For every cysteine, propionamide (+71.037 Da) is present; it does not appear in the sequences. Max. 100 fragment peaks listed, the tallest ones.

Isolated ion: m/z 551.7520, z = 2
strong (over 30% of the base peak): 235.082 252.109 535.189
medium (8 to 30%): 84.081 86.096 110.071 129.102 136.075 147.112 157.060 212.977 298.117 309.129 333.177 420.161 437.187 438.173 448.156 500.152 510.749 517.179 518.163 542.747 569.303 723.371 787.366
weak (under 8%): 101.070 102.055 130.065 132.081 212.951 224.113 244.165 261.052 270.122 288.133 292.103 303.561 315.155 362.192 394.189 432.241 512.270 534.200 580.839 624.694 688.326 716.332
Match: EWAM(ox)HVGEK
Estimated probability: 99%
Modified residues: oxidation on M4; Formula: C48H71N13O15S; Share of listed intensity explained: 28%; Backbone bonds with an ion: 6 of 8; Source protein: Catechol O-methyltransferase (COMT, A7MBI7); Organism: Bos taurus; Neutral mass: 1101.489 Da
Identified fragments: 147.112 -> y1+ +K | 333.177 -> y3+ +GE | 432.241 -> y4+ +V | 569.303 -> y5+ +H | 716.332 -> y6+ +M(ox) | 787.366 -> y7+ +A | 394.189 -> y7++ | 534.200 -> b4+ | 129.102 -> y1-H2O+ | 723.371 -> y7-CH4SO+ | 362.192 -> y7-CH4SO++ | 298.117 -> b2-H2O+ | 102.055 -> a1+ | 288.133 -> a2+ | 542.747 -> precursor-H2O++ | 84.081 -> immonium K-NH3 | 110.071 -> immonium H

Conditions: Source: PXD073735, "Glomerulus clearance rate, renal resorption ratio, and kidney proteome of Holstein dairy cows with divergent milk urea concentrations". In terms of species, the sample is from Bos taurus. Digestion of the proteins employed trypsin. The mass spectrometer was Q Exactive HF.